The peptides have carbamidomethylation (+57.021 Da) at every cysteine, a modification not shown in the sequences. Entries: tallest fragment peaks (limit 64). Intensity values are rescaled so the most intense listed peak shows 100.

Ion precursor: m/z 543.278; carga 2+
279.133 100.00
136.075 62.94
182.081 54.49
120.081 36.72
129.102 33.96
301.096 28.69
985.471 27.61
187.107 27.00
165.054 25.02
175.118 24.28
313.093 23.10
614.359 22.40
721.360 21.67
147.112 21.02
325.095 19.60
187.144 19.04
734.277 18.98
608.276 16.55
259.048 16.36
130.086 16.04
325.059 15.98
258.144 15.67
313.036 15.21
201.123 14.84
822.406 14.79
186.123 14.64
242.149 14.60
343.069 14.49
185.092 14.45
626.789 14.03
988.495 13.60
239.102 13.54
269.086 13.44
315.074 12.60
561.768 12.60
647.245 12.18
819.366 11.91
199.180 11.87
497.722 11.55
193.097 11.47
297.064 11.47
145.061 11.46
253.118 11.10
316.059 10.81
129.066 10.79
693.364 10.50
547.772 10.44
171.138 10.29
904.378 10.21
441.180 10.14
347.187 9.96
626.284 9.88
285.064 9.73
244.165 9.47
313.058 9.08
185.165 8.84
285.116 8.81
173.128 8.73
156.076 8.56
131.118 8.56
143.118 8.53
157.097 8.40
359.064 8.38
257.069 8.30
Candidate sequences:
1) PSFTQNVHR - 0.30
Measured neutral mass: 1084.541 Da
Peak labels: 175.12 is y1 | 988.50 is y8 | 185.09 is b2 | 157.10 is a2 | 120.08 is imm F

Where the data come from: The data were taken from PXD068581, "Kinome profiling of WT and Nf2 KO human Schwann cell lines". Biological source: Homo sapiens. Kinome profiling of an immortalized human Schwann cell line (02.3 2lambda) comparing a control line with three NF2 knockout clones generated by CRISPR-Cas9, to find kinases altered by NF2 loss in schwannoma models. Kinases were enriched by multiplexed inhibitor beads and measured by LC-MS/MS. The digesting enzyme was trypsin. Acquired on Q Exactive HF with HCD.